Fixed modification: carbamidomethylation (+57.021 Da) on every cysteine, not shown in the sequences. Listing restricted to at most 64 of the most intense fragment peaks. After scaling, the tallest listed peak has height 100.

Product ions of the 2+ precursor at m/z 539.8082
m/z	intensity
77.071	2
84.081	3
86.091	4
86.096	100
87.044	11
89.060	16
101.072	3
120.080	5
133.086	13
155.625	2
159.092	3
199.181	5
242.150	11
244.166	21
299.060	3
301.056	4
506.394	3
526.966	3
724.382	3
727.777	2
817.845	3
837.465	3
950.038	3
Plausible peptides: {"GAILFFWPK": "low, 50%", "something else": "low, 50%"}
Precursor neutral mass: 1077.602 Da
Marked peaks:
77.071	2	n/a
84.081	3	imm(K-NH3)
86.091	4	n/a
86.096	100	imm(L/I)
87.044	11	n/a
89.060	16	n/a
101.072	3	a_2+
120.080	5	imm(F)
133.086	13	n/a
155.625	2	n/a
159.092	3	imm(W)
199.181	5	n/a
242.150	11	b_3+
244.166	21	y_2+
299.060	3	n/a
301.056	4	n/a
506.394	3	n/a
526.966	3	n/a
724.382	3	y_5+
727.777	2	n/a
817.845	3	n/a
837.465	3	y_6+
950.038	3	n/a

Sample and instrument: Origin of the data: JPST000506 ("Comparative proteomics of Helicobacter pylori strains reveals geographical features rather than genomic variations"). Experimental condition: organism: Helicobacter pylori. The enzyme used for digestion was trypsin.